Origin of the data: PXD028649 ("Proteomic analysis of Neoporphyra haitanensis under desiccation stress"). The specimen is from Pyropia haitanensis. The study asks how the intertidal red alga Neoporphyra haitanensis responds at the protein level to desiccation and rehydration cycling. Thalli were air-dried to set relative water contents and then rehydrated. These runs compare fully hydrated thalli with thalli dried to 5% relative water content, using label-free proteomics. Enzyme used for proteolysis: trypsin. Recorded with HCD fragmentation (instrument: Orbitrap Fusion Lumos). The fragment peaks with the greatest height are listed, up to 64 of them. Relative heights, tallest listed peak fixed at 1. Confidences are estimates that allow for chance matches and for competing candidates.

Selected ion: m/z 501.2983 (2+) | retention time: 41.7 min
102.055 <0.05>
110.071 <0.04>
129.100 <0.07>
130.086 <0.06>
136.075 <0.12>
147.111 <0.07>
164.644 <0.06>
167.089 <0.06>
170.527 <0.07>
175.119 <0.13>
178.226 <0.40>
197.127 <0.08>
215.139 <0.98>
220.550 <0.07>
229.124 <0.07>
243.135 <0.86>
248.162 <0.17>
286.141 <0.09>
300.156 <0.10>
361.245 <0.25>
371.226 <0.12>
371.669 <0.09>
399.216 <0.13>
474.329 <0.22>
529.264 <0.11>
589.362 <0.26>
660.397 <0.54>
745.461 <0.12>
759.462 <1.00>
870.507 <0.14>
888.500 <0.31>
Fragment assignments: y(1) = 147.111, y(2) = 248.162, y(3) = 361.245, y(4) = 474.329, y(5) = 589.362, y(6) = 660.397, y(7) = 759.462, y(8) = 888.500, b(2) = 243.135, y(1)-NH3 = 130.086, y(7)-H2O 2+ = 371.226, y(8)-H2O = 870.507, a(2) = 215.139, int VAD = 286.141, int EVA = 300.156, imm E = 102.055
Rank 1: LEVADILTK
Assignment confidence: near certain
PTMs: none; Chemical formula: C45H80N10O15; Calculated mass: 1000.5805 Da; Precursor error: +1.6 ppm; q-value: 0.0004; Order taken from the database: none